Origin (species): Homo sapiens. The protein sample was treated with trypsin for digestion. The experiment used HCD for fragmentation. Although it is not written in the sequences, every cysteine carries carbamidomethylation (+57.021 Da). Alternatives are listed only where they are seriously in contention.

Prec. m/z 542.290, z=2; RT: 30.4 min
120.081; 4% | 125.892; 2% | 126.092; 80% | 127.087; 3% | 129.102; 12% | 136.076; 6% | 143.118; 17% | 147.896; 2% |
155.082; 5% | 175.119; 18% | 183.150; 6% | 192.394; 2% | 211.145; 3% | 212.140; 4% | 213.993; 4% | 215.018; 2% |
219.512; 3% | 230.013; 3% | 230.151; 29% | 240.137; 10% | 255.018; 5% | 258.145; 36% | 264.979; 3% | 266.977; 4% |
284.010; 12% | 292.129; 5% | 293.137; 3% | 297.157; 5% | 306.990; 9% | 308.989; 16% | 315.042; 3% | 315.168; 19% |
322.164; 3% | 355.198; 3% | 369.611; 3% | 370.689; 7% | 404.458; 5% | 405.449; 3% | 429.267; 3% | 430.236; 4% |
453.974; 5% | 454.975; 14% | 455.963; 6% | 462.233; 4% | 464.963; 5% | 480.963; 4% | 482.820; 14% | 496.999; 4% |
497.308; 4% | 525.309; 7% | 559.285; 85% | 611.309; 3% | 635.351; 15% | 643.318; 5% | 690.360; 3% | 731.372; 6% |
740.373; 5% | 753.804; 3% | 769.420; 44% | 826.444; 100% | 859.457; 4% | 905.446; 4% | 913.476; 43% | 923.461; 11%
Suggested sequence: [+42.0106]-KSGPLPSAER, 80%; alternatively K[+42.0106]SGPLPSAER, 5%
From protein: Exosome complex component 10 (EXOSC10, Q01780) | Species: Homo sapiens | Observed mass: 1082.565 Da
Marked peaks for the leading candidate:
- 826.444: y8
- 559.285: y5
- 769.420: y7
- 913.476: y9
- 258.145: b2
- 230.151: a2
- 315.168: b3
- 175.119: y1
- 143.118: a1
- 240.137: b2-H2O
- 525.309: b5
- 183.150: internal PL-CO
- 155.082: internal GP
- 297.157: b3-H2O
- 497.308: a5
- 462.233: y4
- 127.087: internal GP-CO
- 355.198: b7²⁺
- 211.145: internal PL